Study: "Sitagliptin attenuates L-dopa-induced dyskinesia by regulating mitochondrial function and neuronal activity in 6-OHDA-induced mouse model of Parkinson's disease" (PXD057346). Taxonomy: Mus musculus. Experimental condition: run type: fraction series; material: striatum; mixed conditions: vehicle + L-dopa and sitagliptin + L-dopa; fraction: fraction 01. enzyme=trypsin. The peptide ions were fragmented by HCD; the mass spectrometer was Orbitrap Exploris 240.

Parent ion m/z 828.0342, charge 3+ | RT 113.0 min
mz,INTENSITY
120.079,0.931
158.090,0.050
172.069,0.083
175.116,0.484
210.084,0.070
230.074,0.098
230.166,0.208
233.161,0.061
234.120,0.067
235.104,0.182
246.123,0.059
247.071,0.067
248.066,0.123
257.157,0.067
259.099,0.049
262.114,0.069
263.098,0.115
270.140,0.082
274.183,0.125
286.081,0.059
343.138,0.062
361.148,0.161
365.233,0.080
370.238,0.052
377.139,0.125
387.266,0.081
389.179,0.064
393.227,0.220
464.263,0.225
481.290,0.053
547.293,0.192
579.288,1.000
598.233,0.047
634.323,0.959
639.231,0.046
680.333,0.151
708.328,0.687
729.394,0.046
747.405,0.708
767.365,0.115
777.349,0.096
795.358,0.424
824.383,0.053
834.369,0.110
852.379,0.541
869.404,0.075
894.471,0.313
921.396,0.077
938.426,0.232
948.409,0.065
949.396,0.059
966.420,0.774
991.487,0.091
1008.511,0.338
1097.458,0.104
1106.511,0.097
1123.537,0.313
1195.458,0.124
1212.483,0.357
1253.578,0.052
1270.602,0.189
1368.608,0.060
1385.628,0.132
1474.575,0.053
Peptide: [TMT6plex]-YADESGNMDFDNFISC[Carbamidomethyl]LVR
Certainty: high, 99%
Not ruled out: -
Calculated monoisotopic mass: 2481.1144 Da
Mass error: -13.5 ppm
Explained intensity: 95%
Protein: Calpain small subunit 1 (Capns1, O88456)
Residues: 217-235
Organism: Mus musculus
Observed mass: 2481.081 Da
Residues the ladder does not order: none
Matched peaks: 120.079 immonium F, 158.090 y1-NH3, 172.069 int GN, 175.116 y1, 230.074 int DN, 230.166 intact tag, 234.120 int NF-CO, 235.104 int DF-CO, 247.071 int MD, 248.066 int SC[Carbamidomethyl], 257.157 y2-NH3, 259.099 int SGN, 262.114 int NF, 263.098 int DF, 274.183 y2, 343.138 int ISC[Carbamidomethyl]-H2O, 361.148 int ISC[Carbamidomethyl], 365.233 a1, 370.238 y3-NH3, 377.139 int FDN, 387.266 y3, 393.227 b1, 464.263 b2, 547.293 y4, 579.288 b3, 634.323 y5, 680.333 a4, 708.328 b4, 729.394 y6-H2O, 747.405 y6, 767.365 a5, 777.349 b5-H2O, 795.358 b5, 824.383 a6, 834.369 b6-H2O, 852.379 b6, 894.471 y7, 938.426 a7, 948.409 b7-H2O, 949.396 b7-NH3, 966.420 b7, 991.487 y8-NH3, 1008.511 y8, 1097.458 b8, 1106.511 y9-NH3, 1123.537 y9, 1195.458 b9-NH3, 1212.483 b9, 1253.578 y10-NH3, 1270.602 y10, 1368.608 y11-NH3, 1385.628 y11, 1474.575 b11